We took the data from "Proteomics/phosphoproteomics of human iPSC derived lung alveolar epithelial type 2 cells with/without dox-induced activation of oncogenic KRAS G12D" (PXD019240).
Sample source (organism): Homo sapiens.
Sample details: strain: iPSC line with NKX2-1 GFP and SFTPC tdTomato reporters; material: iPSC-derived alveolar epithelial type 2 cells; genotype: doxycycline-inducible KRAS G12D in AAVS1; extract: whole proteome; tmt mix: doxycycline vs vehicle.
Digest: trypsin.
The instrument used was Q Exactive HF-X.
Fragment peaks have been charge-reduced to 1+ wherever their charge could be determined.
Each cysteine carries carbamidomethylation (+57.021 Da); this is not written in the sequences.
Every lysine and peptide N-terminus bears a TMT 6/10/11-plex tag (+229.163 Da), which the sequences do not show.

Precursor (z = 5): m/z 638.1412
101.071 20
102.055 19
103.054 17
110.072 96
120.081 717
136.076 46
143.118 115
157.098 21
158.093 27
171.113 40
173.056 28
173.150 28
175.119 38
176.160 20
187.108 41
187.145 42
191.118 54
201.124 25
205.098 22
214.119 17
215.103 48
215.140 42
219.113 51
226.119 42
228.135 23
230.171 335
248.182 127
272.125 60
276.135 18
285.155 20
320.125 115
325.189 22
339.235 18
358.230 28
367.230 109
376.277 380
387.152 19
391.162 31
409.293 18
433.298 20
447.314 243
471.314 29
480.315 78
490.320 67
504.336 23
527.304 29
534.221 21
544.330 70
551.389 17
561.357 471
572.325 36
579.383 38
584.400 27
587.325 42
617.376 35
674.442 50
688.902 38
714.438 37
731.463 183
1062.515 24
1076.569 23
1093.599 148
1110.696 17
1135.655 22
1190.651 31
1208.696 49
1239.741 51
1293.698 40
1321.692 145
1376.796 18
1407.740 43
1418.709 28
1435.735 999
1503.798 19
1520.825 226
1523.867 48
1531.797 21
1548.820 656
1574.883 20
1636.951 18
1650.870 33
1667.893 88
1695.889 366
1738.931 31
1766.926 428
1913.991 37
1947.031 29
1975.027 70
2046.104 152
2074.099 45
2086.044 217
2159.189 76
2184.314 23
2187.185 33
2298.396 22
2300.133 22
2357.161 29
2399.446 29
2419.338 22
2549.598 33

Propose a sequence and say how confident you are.
HLVGGERDPMNLFAFGDVDGVGINAK [high, 99%]

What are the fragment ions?
376.28 -> y1, 447.31 -> y2, 561.36 -> y3, 674.44 -> y4, 731.46 -> y5, 367.23 -> b1, 480.32 -> b2, 579.38 -> b3, 1093.60 -> b8, 1190.65 -> b9, 1321.69 -> b10, 1435.74 -> b11, 1548.82 -> b12, 1695.89 -> b13, 1766.93 -> b14, 1913.99 -> b15, 2086.04 -> b17, 2300.13 -> b19, 2357.16 -> b20, 544.33 -> y3-NH3, 714.44 -> y5-NH3, 1076.57 -> b8-NH3, 1418.71 -> b11-NH3, 1531.80 -> b12-NH3, 339.24 -> a1, 551.39 -> a3, 1293.70 -> a10, 1407.74 -> a11, 1520.83 -> a12, 1667.89 -> a13, 1738.93 -> a14, 143.12 -> GI-CO internal, 157.10 -> VG internal, 171.11 -> GI internal, 173.06 -> GD internal, 187.11 -> DV-CO internal, 191.12 -> FA-CO internal, 205.10 -> FG internal, 214.12 -> VGG internal, 215.10 -> DV internal, 219.11 -> FA internal, 228.14 -> NL internal, 272.13 -> GDV internal, 276.14 -> AFG internal, 285.16 -> GIN internal, 320.13 -> FGD internal, 387.15 -> GDVD internal, 391.16 -> AFGD internal, 102.06 -> E immonium, 110.07 -> H immonium, 120.08 -> F immonium, 230.17 -> whole tag

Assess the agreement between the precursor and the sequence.
The calculated m/z is 638.1412, so the error is 0.0 ppm.

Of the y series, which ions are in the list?
y1, y2, y3, y4 and y5.

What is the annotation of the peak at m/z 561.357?
m/z 561.357 is assigned as y3, that is, the last 3 residues (NAK), charge 1+.